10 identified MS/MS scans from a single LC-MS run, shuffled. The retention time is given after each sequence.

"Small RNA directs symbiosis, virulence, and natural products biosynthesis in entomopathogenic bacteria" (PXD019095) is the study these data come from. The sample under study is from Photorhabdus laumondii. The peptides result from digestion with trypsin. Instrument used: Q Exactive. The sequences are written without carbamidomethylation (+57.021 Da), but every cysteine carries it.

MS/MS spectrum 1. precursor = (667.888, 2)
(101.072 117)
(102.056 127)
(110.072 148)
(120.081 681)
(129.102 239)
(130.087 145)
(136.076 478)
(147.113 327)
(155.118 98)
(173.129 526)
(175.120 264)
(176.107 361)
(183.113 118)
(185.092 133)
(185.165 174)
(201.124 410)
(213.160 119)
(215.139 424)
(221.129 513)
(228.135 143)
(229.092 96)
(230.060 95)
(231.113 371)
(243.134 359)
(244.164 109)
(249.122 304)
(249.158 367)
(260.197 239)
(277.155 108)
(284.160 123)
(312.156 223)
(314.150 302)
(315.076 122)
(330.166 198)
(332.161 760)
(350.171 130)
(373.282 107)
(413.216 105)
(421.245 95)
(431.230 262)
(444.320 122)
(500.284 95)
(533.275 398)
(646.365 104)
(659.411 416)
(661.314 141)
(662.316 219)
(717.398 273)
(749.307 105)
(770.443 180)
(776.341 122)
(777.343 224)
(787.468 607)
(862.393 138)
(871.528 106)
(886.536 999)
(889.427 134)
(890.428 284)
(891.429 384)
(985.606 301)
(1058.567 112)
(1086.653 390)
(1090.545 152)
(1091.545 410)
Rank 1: FTTVVQSQALLK (prob. 0.99)
Peaks accounted for: imm. Q (101.072); imm. F (120.081); y1-H2O (129.102); y1-NH3 (130.087); y1 (147.113); int. TV-CO (173.129); int. TV-H2O (183.113); int. TV (201.124); a2 (221.129); int. VQ (228.135); b2-H2O (231.113); b2 (249.122); y2 (260.197); b3-H2O (332.161); b3 (350.171); y3 (373.282); b4-H2O (431.230); y4 (444.320); y6 (659.411); y7-NH3 (770.443); y7 (787.468); y8 (886.536); y9 (985.606); y10 (1086.653)
RT: 45.1 min

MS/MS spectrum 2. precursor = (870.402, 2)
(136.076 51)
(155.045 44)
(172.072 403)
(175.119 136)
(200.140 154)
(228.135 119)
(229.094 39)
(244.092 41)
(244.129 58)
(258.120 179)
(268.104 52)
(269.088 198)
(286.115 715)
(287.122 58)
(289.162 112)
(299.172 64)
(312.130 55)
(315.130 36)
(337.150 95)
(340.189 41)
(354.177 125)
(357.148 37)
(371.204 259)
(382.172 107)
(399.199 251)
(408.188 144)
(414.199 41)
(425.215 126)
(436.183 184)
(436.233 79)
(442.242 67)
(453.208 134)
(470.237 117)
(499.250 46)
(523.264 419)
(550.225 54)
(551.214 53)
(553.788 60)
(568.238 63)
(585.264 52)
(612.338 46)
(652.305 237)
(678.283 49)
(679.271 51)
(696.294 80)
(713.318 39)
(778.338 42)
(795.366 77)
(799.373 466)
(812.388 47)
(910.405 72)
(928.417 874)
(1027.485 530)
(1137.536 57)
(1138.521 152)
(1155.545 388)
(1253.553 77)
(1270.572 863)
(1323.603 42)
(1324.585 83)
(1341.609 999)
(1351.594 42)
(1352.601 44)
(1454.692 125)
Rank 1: GNNLADQVEFESFNR (prob. 0.99)
Peaks accounted for: b2-NH3 (155.045); b2 (172.072); y1 (175.119); int. NL-CO (200.140); int. NL (228.135); int. NN (229.094); int. DQ (244.092); a3 (258.120); b3-H2O (268.104); b3-NH3 (269.088); b3 (286.115); b3 iso1 (287.122); y2 (289.162); int. NLA (299.172); int. ADQ (315.130); a4 (371.204); b4-NH3 (382.172); b4 (399.199); int. NLAD (414.199); y3 (436.233); a5 (442.242); b5-NH3 (453.208); b5 (470.237); y4 (523.264); b6-NH3 (568.238); b6 (585.264); y5 (652.305); b7-NH3 (696.294); b7 (713.318); b8-NH3 (795.366); y6 (799.373); b8 (812.388); y7-H2O (910.405); y7 (928.417); y8 (1027.485); y9-H2O (1137.536); y9-NH3 (1138.521); y9 (1155.545); y10-NH3 (1253.553); y10 (1270.572); y11-H2O (1323.603); y11-NH3 (1324.585); y11 (1341.609); y12 (1454.692)
RT: 44.6 min

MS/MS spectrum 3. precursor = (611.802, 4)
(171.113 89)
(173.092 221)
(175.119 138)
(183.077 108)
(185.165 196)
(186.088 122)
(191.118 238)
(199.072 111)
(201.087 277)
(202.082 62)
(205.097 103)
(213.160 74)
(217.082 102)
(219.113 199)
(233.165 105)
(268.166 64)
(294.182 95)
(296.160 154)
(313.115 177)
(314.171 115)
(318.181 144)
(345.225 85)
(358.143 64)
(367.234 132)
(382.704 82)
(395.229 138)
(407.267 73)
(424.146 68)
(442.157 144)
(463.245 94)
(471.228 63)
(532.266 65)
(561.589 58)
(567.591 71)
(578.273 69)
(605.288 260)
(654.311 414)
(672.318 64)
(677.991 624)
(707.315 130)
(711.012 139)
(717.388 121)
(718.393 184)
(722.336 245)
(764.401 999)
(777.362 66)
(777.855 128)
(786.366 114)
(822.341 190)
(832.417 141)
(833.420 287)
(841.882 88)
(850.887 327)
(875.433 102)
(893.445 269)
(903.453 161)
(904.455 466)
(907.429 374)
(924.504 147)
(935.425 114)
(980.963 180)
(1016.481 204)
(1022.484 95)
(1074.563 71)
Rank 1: EALVAFLEQHQDKLDEDCKR (prob. 0.99)
Peaks accounted for: int. VA (171.113); a2 (173.092); y1 (175.119); b2-H2O (183.077); int. LV-CO (185.165); int. AF-CO (191.118); b2 (201.087); int. LV (213.160); int. AF (219.113); b3-H2O (296.160); b3 (314.171); b4-H2O (395.229); y3 (463.245); y8 2+ (532.266); y13 3+ (567.591); y4 (578.273); y14 3+ (605.288); y15 3+ (654.311); y16 3+ (677.991); y5 (707.315); y17 3+ (711.012); y11 2+ (722.336); y12-H2O 2+ (777.362); y12-NH3 2+ (777.855); y12 2+ (786.366); y6 (822.341); y13-H2O 2+ (841.882); y13 2+ (850.887); y14 2+ (907.429); y7 (935.425); y15 2+ (980.963); y16 2+ (1016.481)
Likely interfering peptide: FGIADGTVDGLR/2 at m/z 610.82, with b2 (205.097); b3 (318.181); y3 (345.225); y7 (717.388); y8 (832.417); y9 (903.453)
RT: 42.3 min

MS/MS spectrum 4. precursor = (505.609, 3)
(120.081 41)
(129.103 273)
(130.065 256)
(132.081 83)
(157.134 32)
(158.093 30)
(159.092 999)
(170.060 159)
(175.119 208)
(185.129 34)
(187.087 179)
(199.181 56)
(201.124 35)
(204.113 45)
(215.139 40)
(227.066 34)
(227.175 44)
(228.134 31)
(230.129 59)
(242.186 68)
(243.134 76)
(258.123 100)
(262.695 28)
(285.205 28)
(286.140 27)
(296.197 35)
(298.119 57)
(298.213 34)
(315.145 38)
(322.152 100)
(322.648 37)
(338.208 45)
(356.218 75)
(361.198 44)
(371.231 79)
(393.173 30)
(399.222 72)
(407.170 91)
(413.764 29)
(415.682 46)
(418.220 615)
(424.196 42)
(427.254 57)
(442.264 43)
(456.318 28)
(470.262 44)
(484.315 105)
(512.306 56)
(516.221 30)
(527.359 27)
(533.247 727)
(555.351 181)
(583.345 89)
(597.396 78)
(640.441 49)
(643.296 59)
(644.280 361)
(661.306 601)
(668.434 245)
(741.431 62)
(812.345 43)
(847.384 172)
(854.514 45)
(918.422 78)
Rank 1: IKELLAWQDGWR (prob. 0.99)
Peaks accounted for: int. LA-CO (157.134); y1-NH3 (158.093); imm. W (159.092); y1 (175.119); int. LA (185.129); int. LL-CO (199.181); int. EL-CO (215.139); int. LL (227.175); b2 (242.186); int. EL (243.134); y4-H2O 2+ (258.123); int. LLA (298.213); int. WQ (315.145); y5-H2O 2+ (322.152); y5-H2O 2+ iso1 (322.648); int. ELL-H2O (338.208); int. ELL (356.218); y2 (361.198); b3 (371.231); y6-NH3 2+ (415.682); y3 (418.220); y6 2+ (424.196); int. ELLA (427.254); a4 (456.318); b4 (484.315); y4-NH3 (516.221); y4 (533.247); b5 (597.396); a6 (640.441); y5-H2O (643.296); y5-NH3 (644.280); y5 (661.306); b6 (668.434); y6 (847.384); b7 (854.514); y7 (918.422)
RT: 49.1 min

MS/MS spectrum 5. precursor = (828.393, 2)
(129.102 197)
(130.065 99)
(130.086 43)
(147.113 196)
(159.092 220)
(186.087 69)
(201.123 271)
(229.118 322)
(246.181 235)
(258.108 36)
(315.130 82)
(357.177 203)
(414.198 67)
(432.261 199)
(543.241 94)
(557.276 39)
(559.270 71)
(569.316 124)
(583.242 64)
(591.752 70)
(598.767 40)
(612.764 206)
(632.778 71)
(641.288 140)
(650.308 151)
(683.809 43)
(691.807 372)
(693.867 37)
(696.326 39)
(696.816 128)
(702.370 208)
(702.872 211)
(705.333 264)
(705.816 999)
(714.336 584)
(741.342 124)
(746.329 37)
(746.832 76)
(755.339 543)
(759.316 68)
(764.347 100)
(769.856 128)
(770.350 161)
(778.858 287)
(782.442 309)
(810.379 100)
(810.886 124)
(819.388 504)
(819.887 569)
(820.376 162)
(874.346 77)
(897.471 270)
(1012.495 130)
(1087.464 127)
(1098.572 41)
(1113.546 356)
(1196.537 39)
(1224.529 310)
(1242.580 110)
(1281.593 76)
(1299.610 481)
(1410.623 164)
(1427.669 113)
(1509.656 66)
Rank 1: VEQGETDDGRHWVK (prob. 0.99)
Peaks accounted for: y1-H2O (129.102); y1-NH3 (130.086); y1 (147.113); imm. W (159.092); int. QG (186.087); a2 (201.123); b2 (229.118); y2 (246.181); int. EQ (258.108); int. EQG (315.130); b3 (357.177); b4 (414.198); y3 (432.261); b5 (543.241); y9 2+ (557.276); y4 (569.316); b11 2+ (612.764); y11 2+ (650.308); y12-H2O 2+ (705.333); y12 2+ (714.336); b13-H2O 2+ (746.329); b13-NH3 2+ (746.832); b13 2+ (755.339); b7 (759.316); y13-H2O 2+ (769.856); y13-NH3 2+ (770.350); y13 2+ (778.858); y6 (782.442); precursor-H2O 2+ (819.388); precursor-H2O 2+ iso1 (819.887); precursor-H2O 2+ iso2 (820.376); b8 (874.346); y7 (897.471); y8 (1012.495); b10 (1087.464); y9 (1113.546); a11 (1196.537); b11 (1224.529); y10 (1242.580); y11-H2O (1281.593); y11 (1299.610); y12 (1427.669)
RT: 14.2 min

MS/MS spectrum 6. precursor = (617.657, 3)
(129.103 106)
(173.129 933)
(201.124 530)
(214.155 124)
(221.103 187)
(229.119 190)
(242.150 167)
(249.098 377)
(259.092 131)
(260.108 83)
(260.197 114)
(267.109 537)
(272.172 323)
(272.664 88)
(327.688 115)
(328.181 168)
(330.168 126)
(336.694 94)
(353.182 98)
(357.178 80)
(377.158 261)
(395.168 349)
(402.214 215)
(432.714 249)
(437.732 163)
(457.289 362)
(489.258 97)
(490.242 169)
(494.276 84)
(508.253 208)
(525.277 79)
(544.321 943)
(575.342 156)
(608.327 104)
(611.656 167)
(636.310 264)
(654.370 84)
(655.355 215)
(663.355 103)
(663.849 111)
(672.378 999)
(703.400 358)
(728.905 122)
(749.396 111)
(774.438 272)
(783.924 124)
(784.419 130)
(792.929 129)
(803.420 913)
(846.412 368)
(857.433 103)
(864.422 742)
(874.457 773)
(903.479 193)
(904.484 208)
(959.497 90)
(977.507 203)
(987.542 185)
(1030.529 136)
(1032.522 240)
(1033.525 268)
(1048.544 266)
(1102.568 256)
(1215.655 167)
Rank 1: EHQIQLDIAMQSGKPR (prob. 0.99)
Peaks accounted for: int. QI-CO (214.155); int. LD (229.119); int. QI (242.150); b2-H2O (249.098); int. MQ (260.108); b2 (267.109); y2 (272.172); y5 2+ (272.664); y6-H2O 2+ (327.688); y6-NH3 2+ (328.181); y6 2+ (336.694); int. QLD (357.178); b3-H2O (377.158); b3 (395.168); y7 2+ (402.214); b7 2+ (432.714); y8 2+ (437.732); y4 (457.289); b8 2+ (489.258); b4-H2O (490.242); y9 2+ (494.276); b4 (508.253); y5 (544.321); y11 2+ (608.327); precursor-H2O 3+ (611.656); b5 (636.310); y6-H2O (654.370); y6-NH3 (655.355); y12-H2O 2+ (663.355); y12-NH3 2+ (663.849); y6 (672.378); y13 2+ (728.905); b6 (749.396); y14-H2O 2+ (783.924); y14-NH3 2+ (784.419); y14 2+ (792.929); y7 (803.420); b7-H2O (846.412); y8-NH3 (857.433); b7 (864.422); y8 (874.457); b8-H2O (959.497); b8 (977.507); y9 (987.542); b9-H2O (1030.529); b9 (1048.544); y10 (1102.568); y11 (1215.655)
Likely interfering peptide: SLEEAGASVEIK/2 at m/z 616.82, with b2 (201.124); y2 (260.197); b3 (330.168); y5 (575.342); y7 (703.400); y8 (774.438); y9 (903.479); y10 (1032.522)
RT: 28.9 min

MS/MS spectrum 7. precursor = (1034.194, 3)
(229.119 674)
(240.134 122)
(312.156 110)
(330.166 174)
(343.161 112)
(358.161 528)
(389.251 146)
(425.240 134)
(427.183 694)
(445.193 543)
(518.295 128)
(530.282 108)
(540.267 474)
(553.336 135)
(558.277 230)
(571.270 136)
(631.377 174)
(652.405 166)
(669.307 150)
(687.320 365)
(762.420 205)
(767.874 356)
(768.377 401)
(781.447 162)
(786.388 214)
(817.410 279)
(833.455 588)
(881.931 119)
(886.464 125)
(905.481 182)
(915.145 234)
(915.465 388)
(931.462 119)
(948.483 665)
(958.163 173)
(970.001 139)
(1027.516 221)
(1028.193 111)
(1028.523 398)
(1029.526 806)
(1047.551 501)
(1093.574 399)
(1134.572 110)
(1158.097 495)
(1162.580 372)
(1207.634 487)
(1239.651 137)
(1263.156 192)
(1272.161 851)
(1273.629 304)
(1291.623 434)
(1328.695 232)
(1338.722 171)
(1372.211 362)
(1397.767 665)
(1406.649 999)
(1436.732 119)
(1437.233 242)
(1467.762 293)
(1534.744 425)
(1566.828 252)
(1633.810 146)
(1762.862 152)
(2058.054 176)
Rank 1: DLESIEVEKPVVEVKDEDVDAMLETLR (prob. 0.99)
Peaks accounted for: b2 (229.119); a3 (330.166); b3 (358.161); y3 (389.251); int. PVVE (425.240); b4-H2O (427.183); b4 (445.193); y4 (518.295); a5 (530.282); b5-H2O (540.267); b5 (558.277); y5 (631.377); int. PVVEVK (652.405); b6-H2O (669.307); b6 (687.320); y6 (762.420); y13 2+ (767.874); b7-H2O (768.377); b7 (786.388); y14 2+ (817.410); y7 (833.455); y15 2+ (881.931); b16 2+ (905.481); y24 3+ (915.145); y24 3+ iso1 (915.465); y16 2+ (931.462); y8 (948.483); y25 3+ (958.163); b17 2+ (970.001); b18 2+ (1027.516); precursor-H2O 3+ (1028.193); precursor-NH3 3+ (1028.523); y18 2+ (1029.526); y9 (1047.551); y19 2+ (1093.574); b20 2+ (1134.572); y20 2+ (1158.097); y10 (1162.580); y21 2+ (1207.634); b11 (1239.651); y22-H2O 2+ (1263.156); y22 2+ (1272.161); y11 (1291.623); y23 2+ (1328.695); b12 (1338.722); y24 2+ (1372.211); y12 (1406.649); y25 2+ (1436.732); y25 2+ iso1 (1437.233); b13 (1467.762); y13 (1534.744); b14 (1566.828); y14 (1633.810); y15 (1762.862); y18 (2058.054)
RT: 65.0 min

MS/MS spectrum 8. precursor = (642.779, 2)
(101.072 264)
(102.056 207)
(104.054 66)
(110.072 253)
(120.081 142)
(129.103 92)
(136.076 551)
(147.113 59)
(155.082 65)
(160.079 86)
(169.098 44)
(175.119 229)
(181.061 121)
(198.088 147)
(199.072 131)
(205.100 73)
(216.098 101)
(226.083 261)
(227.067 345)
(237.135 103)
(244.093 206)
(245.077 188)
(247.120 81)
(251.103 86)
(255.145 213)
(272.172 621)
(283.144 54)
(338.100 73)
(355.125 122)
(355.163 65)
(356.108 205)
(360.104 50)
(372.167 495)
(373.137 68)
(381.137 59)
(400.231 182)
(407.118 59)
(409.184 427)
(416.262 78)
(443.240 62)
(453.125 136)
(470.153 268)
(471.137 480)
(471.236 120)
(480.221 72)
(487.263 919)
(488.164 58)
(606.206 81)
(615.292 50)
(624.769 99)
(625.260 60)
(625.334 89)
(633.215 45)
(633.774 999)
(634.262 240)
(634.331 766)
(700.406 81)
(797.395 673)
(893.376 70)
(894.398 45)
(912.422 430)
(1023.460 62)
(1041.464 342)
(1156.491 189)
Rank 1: QDEDYFSQPR (prob. 0.99)
Peaks accounted for: a1 (101.072); imm. E (102.056); imm. F (120.081); imm. Y (136.076); y1 (175.119); a2 (216.098); b2-H2O (226.083); b2-NH3 (227.067); b2 (244.093); int. DE (245.077); y2-NH3 (255.145); y2 (272.172); b3-H2O (355.125); b3-NH3 (356.108); int. DED (360.104); b3 (373.137); y3 (400.231); b4-H2O (470.153); b4-NH3 (471.137); y4 (487.263); b4 (488.164); b5-H2O (633.215); precursor-H2O 2+ (633.774); precursor-NH3 2+ (634.262); y5 (634.331); y6 (797.395); y7 (912.422); y8-H2O (1023.460); y8 (1041.464); y9 (1156.491)
RT: 23.6 min

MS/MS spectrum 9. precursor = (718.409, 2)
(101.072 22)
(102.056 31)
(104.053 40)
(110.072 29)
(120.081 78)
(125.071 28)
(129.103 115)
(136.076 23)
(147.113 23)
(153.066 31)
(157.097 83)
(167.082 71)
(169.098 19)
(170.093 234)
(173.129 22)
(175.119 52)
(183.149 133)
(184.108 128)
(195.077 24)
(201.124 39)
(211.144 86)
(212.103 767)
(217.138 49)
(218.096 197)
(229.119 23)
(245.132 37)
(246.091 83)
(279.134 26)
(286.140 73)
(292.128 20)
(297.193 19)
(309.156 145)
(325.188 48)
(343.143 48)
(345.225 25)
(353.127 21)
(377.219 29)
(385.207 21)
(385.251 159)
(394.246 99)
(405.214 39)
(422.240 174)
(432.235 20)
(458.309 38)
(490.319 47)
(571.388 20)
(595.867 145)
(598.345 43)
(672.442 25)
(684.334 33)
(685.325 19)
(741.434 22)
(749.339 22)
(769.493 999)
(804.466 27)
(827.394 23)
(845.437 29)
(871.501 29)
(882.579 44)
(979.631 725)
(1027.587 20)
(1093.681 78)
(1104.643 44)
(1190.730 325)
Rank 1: NMPNPIPTIILGR (prob. 0.99)
Peaks accounted for: imm. M (104.053); y1 (175.119); int. PI-CO (183.149); int. PN-CO (184.108); int. PI (211.144); int. PN (212.103); a2 (218.096); b2 (246.091); int. PNP (309.156); int. NPI (325.188); b3 (343.143); y3 (345.225); y7 2+ (385.251); int. PNPI (422.240); y4 (458.309); y9 2+ (490.319); y5 (571.388); y11 2+ (595.867); y6 (672.442); y7 (769.493); y8 (882.579); y9 (979.631); y10 (1093.681); y11 (1190.730)
RT: 64.0 min

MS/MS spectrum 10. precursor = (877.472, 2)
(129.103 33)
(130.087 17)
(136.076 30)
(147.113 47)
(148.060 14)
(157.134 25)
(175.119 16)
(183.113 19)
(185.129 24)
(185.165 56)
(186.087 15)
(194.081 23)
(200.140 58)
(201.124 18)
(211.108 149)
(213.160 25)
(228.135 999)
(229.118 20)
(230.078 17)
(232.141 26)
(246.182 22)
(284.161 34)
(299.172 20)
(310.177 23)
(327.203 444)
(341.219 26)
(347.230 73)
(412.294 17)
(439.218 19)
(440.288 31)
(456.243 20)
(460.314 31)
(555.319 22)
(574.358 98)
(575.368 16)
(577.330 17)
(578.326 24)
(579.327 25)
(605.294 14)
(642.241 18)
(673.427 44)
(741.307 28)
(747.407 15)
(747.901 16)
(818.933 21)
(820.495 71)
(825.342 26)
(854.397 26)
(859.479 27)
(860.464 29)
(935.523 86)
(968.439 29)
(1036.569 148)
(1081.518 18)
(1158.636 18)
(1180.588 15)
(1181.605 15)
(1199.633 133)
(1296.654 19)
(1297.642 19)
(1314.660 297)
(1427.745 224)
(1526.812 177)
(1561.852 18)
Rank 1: VQVIDYTDFVNLTVK (prob. 0.99)
Peaks accounted for: y1-H2O (129.103); y1-NH3 (130.087); imm. Y (136.076); y1 (147.113); int. TV-H2O (183.113); int. VI-CO (185.165); a2 (200.140); int. TV (201.124); b2-NH3 (211.108); int. VI (213.160); b2 (228.135); int. ID (229.118); y2 (246.182); b3-NH3 (310.177); b3 (327.203); int. QVI (341.219); y3 (347.230); a4 (412.294); b4 (440.288); int. QVID (456.243); y4 (460.314); b5 (555.319); y5 (574.358); y5 iso1 (575.368); y6 (673.427); y14-H2O 2+ (818.933); y7 (820.495); y8 (935.523); y9 (1036.569); b9 (1081.518); b10 (1180.588); b10 iso1 (1181.605); y10 (1199.633); y11-H2O (1296.654); y11-NH3 (1297.642); y11 (1314.660); y12 (1427.745); y13 (1526.812)
RT: 66.7 min